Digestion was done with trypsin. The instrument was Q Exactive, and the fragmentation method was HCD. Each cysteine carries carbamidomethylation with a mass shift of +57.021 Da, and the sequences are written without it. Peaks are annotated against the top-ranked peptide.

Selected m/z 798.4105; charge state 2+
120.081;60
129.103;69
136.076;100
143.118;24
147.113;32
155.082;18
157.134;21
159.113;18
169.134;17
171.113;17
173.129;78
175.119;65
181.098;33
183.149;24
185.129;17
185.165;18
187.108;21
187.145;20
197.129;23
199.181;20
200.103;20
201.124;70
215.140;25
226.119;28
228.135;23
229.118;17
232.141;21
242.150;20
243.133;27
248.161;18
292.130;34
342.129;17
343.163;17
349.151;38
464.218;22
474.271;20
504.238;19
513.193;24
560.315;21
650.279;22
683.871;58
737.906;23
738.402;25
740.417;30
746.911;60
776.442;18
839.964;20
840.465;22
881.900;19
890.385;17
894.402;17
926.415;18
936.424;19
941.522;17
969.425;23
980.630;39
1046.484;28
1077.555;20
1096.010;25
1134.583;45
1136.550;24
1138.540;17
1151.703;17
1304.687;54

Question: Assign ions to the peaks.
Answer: 120.081 -> imm. F, 136.076 -> imm. Y, 175.119 -> y1, 228.135 -> int GLG, 232.141 -> y2, 292.130 -> b2, 343.163 -> int GLGN(+0.98), 349.151 -> b3, 474.271 -> y4, 1077.555 -> y9, 1134.583 -> y10, 1304.687 -> y12

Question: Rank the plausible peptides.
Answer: YQGLGN(+0.98)DFLILEGR
Match confidence: fairly high

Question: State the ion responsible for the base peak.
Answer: That peak, m/z 136.076, is imm. Y: the immonium ion of tyrosine.

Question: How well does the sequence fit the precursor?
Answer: Taking 798.4068 as the calculated m/z, the error equals +4.6 ppm.